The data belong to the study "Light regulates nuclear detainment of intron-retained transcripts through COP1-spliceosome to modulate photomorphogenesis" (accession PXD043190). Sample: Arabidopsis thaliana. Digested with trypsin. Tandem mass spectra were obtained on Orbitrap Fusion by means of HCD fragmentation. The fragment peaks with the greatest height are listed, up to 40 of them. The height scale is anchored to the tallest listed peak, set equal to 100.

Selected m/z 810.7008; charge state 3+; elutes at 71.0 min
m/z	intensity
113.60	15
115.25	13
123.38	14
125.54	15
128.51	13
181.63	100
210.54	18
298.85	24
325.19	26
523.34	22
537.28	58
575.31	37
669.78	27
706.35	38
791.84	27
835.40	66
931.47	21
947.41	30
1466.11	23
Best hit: PARPDPVDMDEDEKEMLSEAR (very likely)
Modified residues: none | Formula: C99H160N28O39S2 | Calculated mass: 2429.0839 Da | Precursor mass error: -1.4 ppm | Share of listed intensity explained: 53% | Cleavages seen: 7 of 20 | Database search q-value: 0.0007 | Observed mass: 2429.081 Da
Matched peaks:
113.60	15	?
115.25	13	?
123.38	14	?
125.54	15	?
128.51	13	?
181.63	100	?
210.54	18	?
298.85	24	?
325.19	26	b3
523.34	22	?
537.28	58	b5
575.31	37	y5
669.78	27	b12++
706.35	38	y6
791.84	27	y13++
835.40	66	y7
931.47	21	?
947.41	30	y16++
1466.11	23	?